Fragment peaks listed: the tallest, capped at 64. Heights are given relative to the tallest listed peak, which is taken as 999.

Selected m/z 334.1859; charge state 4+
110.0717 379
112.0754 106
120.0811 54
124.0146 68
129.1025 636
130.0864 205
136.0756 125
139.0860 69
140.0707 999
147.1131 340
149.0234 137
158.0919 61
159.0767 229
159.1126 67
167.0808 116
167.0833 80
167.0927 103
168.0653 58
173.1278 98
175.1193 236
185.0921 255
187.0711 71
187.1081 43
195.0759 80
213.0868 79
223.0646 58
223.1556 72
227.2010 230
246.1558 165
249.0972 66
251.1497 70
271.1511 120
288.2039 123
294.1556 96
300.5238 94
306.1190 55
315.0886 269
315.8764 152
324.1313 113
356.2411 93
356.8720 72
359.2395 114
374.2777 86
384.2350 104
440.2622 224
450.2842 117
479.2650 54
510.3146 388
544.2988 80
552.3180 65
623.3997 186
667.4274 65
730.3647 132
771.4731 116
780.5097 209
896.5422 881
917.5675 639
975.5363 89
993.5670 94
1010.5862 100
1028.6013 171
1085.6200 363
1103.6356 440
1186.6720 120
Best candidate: ETGEHLVH(cam)VKK 70%
Neutral mass: 1332.714 Da
Identified fragments: 110.0717 -> imm(H), 129.1025 -> y1-H2O, 130.0864 -> y1-NH3, 147.1131 -> y1, 213.0868 -> b2-H2O, 306.1190 -> internal-GEH-H2O, 324.1313 -> internal-GEH, 374.2777 -> y3, 479.2650 -> internal-EHLV, 544.2988 -> internal-HLVH(cam), 552.3180 -> y9++, 667.4274 -> y5, 780.5097 -> y6, 917.5675 -> y7, 1028.6013 -> y8-H2O, 1085.6200 -> y9-H2O, 1103.6356 -> y9, 1186.6720 -> y10-H2O

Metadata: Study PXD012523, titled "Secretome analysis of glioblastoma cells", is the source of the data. Origin (species): Homo sapiens. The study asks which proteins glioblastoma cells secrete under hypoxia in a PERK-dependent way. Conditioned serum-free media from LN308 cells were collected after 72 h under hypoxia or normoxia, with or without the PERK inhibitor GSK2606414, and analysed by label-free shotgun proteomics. Sample details: strain: LN308 glioblastoma cell line; material: conditioned medium (secretome); medium: serum-free DMEM; extract: ethanol-precipitated proteins, tryptic digest. Cleavage enzyme: trypsin. Data acquired on Q Exactive.